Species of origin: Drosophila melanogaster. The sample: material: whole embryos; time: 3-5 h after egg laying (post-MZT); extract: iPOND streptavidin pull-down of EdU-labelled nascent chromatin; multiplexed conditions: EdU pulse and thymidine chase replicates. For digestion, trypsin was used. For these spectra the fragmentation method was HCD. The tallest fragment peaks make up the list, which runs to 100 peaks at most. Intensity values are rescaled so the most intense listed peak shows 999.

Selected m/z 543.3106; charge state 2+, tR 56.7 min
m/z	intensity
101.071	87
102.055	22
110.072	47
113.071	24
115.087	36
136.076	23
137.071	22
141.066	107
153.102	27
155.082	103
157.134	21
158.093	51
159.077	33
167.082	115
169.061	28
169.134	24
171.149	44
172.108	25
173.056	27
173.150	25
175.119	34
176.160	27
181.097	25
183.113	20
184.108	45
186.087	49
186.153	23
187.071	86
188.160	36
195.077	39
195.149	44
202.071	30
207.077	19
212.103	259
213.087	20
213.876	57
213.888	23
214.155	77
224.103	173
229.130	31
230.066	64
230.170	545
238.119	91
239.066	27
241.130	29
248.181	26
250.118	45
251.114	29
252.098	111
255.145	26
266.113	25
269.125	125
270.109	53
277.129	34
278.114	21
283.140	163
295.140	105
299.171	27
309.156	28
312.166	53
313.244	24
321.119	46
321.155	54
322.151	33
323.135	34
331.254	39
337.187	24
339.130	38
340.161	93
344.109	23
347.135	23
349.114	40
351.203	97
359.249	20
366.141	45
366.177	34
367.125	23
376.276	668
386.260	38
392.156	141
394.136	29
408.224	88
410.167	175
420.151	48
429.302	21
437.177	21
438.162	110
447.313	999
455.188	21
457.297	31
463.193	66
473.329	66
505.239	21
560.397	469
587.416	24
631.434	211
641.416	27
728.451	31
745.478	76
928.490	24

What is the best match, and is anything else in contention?
- ADGPNALAK(tmt)	99%

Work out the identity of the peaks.
159.08 a2+ | 169.06 b2-H2O+ | 187.07 b2+ | 230.17 tag ion | 269.13 int(GPN) | 270.11 int(DGP) | 283.14 int(PNA) | 299.17 int(NAL) | 323.14 b4-H2O+ | 340.16 int(GPNA) | 359.25 y1-NH3+ | 376.28 y1+ | 429.30 y2-H2O+ | 437.18 b5-H2O+ | 438.16 b5-NH3+ | 447.31 y2+ | 455.19 b5+ | 560.40 y3+ | 631.43 y4+ | 728.45 y5-NH3+ | 745.48 y5+